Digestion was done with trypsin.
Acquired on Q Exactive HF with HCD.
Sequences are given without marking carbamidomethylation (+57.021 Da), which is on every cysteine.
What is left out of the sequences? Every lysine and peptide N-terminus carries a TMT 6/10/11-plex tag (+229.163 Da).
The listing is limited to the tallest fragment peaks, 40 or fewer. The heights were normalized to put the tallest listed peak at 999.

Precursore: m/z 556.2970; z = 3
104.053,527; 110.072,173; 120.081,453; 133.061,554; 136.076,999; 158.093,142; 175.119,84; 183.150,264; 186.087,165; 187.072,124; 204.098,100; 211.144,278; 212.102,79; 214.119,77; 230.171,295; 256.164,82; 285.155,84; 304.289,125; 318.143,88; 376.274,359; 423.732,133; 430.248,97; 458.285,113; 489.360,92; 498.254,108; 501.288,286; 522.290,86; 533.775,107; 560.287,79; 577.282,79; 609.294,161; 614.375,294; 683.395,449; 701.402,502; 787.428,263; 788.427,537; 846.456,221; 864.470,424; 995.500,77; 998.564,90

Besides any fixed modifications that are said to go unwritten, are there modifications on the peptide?
Nope.

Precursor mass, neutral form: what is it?
Result 1665.869 Da; calc: (m/z − 1.00728) × 3.

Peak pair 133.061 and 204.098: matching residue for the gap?
The two peaks differ by 71.037; this matches alanine (A), residue mass 71.037.

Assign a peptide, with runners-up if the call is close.
1. EAALSYMAAIVNAN (prob. 0.99)

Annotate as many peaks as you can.
ion	m/z
y(1)	133.06
y(2)	204.10
y(3)	318.14
b(2)	430.25
b(3)	501.29
b(4)	614.38
b(5)	701.40
b(6)	864.47
b(7)	995.50
y(2)-H2O	186.09
y(2)-NH3	187.07
b(5)-H2O	683.40
b(6)-H2O	846.46
internal VN	214.12
internal AAL	256.16
internal VNA	285.16
imm. M	104.05
imm. Y	136.08
whole tag	230.17

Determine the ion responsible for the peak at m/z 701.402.
m/z 701.402 = b(5); the first 5 residues (EAALS), charge 1+.

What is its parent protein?
Ubiquitin conjugation factor E4 (Ube4b, A0A8I6GAW9), residues 741 to 754; the same sequence is also encoded elsewhere (other genes: 1).